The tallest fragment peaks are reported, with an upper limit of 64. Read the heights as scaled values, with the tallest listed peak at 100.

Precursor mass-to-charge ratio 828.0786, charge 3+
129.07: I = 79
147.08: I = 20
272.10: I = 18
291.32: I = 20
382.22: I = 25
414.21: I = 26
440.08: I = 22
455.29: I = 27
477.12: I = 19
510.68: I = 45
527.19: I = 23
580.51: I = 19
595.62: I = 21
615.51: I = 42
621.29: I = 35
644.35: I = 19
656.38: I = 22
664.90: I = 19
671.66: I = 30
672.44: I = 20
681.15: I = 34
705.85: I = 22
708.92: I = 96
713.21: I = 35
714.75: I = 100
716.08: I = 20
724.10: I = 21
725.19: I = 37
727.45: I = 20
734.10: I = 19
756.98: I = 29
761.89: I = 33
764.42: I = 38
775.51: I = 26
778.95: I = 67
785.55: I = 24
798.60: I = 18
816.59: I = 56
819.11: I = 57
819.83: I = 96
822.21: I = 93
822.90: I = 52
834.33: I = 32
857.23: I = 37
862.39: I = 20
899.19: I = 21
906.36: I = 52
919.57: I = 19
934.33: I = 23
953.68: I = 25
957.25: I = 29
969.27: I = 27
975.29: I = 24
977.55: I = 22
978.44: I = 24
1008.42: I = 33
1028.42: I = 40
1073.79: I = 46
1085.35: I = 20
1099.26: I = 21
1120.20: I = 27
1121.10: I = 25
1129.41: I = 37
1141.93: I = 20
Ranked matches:
1. QAHMMSSHQLTPVQHQQLQPR (confidence 0.98)
Mass error: +0.9 ppm; Explained intensity: 21%; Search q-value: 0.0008; Observed mass: 2481.214 Da; Stretches of unproven order: M5-S6, S7-V13, Q16-Q19, P20-R21
Marked peaks:
272.10  y_2
906.36  y_7
899.19  y_15^2+
1008.42  y_17^2+
1073.79  y_18^2+
1141.93  y_19^2+
761.89  y_19^3+
785.55  y_20^3+
725.19  b_13^2+
857.23  b_15^2+
382.22  y_3-H2O
716.08  b_13-H2O^2+ or y_18^3+
822.21  precursor-H2O^3+

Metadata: The study covers Drosophila melanogaster and Homo sapiens. The study identifies INTS13 germline variants in families with an oral-facial-digital ciliopathy and tests how they affect Integrator complex assembly. These runs are affinity pull-downs from nuclear extracts of S2 cells expressing tagged wild-type INTS13, the two patient-derived INTS13 variants, or INTS15, compared with control pull-downs, to identify co-purifying Integrator subunits. Experimental condition: strain: S2. Proteolytic enzyme: trypsin. Mass spectrometer used: Orbitrap Fusion. MS2 resolution: low (0.5 m/z tolerance).